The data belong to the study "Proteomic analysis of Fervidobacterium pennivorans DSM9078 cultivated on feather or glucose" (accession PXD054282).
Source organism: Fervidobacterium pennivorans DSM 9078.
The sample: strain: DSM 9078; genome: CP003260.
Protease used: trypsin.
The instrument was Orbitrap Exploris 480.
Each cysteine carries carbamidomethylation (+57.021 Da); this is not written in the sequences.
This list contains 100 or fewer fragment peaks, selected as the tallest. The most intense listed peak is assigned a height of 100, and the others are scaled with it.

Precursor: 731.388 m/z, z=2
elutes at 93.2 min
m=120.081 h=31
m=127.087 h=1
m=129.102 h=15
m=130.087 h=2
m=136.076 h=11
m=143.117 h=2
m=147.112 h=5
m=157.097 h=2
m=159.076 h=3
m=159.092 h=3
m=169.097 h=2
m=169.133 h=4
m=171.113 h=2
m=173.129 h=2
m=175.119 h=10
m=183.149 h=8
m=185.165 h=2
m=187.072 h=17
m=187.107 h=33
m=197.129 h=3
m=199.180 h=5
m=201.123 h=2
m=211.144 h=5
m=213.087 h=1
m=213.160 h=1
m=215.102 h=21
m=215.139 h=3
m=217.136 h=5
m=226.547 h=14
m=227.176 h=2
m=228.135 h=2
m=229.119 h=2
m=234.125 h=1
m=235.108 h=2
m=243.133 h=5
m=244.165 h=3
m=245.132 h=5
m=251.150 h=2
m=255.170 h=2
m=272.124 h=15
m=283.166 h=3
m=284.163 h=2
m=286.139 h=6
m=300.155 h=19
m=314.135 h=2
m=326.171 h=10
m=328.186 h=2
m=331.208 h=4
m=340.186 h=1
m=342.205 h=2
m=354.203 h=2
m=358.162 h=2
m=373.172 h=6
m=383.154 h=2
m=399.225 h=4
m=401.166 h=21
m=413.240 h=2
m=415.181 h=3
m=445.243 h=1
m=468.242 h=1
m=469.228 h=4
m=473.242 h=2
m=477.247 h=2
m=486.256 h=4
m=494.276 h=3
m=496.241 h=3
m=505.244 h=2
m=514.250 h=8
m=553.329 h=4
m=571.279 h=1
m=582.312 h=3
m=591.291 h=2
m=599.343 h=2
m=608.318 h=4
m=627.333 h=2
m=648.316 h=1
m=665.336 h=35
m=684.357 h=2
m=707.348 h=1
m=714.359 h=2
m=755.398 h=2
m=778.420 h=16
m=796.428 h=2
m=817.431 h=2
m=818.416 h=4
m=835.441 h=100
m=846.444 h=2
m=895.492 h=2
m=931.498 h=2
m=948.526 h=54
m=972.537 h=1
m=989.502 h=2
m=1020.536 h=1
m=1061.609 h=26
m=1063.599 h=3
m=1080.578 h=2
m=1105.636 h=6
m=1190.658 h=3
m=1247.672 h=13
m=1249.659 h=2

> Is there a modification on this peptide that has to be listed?
Nope.

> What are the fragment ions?
y1 at 175.119, y3 at 331.208, y4 at 494.276, y5 at 608.318, y6 at 665.336, y7 at 778.420, y8 at 835.441, y9 at 948.526, y10 at 1061.609, y11 at 1190.658, y12 at 1247.672, b2 at 215.102, b3 at 272.124, b4 at 401.166, b5 at 514.250, b6 at 627.333, b7 at 684.357, y4-NH3 at 477.247, y5-NH3 at 591.291, y6-NH3 at 648.316, y8-NH3 at 818.416, y9-NH3 at 931.498, b4-H2O at 383.154, b5-H2O at 496.241, a2 at 187.107, a4 at 373.172, a5 at 486.256, a6 at 599.343, int VG-CO at 129.102, int LG-CO at 143.117, int VG at 157.097, int GE-CO at 159.076, int LG at 171.113, int GE at 187.072, int LL-CO at 199.180, int EL-CO at 215.139, int LL at 227.176, int GLG at 228.135, int EL at 243.133, int VGE at 286.139, int GEL at 300.155, int VGEL at 399.225, int GELL at 413.240, Y immonium at 136.076

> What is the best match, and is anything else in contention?
DVGELLGLGNYGVR
Conf.: 0.99
Alternative assignments: -

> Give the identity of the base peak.
The signal at m/z 835.441 is annotated y8: the last 8 residues (GLGNYGVR), charge 1+.

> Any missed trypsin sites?
The peptide contains none.

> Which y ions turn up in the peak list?
y1, y3, y4, y5, y6, y7, y8, y9, y10, y11 and y12.

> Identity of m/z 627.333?
The ion b6 gives the peak at m/z 627.333; it corresponds to the first 6 residues (DVGELL), charge 1+.